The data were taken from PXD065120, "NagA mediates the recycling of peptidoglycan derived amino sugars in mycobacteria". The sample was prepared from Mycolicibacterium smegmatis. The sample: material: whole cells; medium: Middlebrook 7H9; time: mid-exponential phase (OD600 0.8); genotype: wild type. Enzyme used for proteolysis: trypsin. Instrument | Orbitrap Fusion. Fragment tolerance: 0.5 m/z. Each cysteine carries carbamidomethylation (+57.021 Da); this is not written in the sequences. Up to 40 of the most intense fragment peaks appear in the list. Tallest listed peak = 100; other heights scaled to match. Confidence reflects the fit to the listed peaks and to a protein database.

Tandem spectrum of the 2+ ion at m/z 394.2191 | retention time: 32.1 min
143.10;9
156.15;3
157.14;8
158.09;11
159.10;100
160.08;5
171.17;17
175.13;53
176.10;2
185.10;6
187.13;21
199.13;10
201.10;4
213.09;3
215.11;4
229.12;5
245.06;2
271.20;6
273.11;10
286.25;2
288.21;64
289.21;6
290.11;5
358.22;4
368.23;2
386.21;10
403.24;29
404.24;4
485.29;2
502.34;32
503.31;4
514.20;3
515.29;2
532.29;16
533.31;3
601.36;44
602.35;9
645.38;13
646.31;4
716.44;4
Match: AALEDLR
Conf.: firm
Elemental formula: C33H58N10O12
Backbone bonds with an ion: 6 of 6
Organism: Mycolicibacterium smegmatis
Fragment assignments:
175.13: y(1)
288.21: y(2)
403.24: y(3)
532.29: y(4)
645.38: y(5)
716.44: y(6)
143.10: b(2)
157.14: y(1)-H2O
158.09: y(1)-NH3
271.20: y(2)-NH3
514.20: y(4)-H2O
368.23: b(4)-NH3
404.24: y(3) isotope
533.31: y(4) isotope
646.31: y(5) isotope